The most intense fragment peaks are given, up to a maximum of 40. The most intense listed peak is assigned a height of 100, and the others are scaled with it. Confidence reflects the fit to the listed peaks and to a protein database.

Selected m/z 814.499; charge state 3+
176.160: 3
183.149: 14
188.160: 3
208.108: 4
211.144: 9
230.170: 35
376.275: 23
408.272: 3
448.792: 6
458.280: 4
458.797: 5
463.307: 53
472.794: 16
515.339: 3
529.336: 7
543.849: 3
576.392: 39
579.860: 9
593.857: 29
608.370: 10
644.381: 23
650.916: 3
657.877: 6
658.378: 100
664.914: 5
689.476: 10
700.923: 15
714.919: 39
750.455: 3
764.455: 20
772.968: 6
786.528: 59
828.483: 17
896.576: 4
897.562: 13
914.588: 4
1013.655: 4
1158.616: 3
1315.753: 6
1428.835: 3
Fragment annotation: 376.275 -> y1 | 463.307 -> y2 | 576.392 -> y3 | 689.476 -> y4 | 786.528 -> y5 | 914.588 -> y6 | 1013.655 -> y7 | 458.280 -> b1 | 408.272 -> b2++ | 472.794 -> b3++ | 529.336 -> b4++ | 593.857 -> b5++ | 1315.753 -> b6 | 658.378 -> b6++ | 1428.835 -> b7 | 714.919 -> b7++ | 764.455 -> b8++ | 828.483 -> b9++ | 896.576 -> y6-H2O | 897.562 -> y6-NH3 | 448.792 -> y6-H2O++ | 183.149 -> int. PI-CO | 211.144 -> int. PI | 230.170 -> cleaved tag
Suggested sequence: [+229.1629]-K[+100.0160]K[+229.1629]ELEEIVQPIISK[+229.1629]
Confidence: fairly confident, 90%
Calculated monoisotopic mass: 2440.4761 Da | Share of listed intensity explained: 83% | From protein: Endoplasmic reticulum chaperone BiP (Hspa5, P20029) | Position in protein: 621-634 | Taxon: Mus musculus | Observed mass: 2440.475 Da

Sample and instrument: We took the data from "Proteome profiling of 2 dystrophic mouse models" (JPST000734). The sample under study is from Mus musculus. Cleavage enzyme: trypsin. Acquisition: HCD on Q Exactive.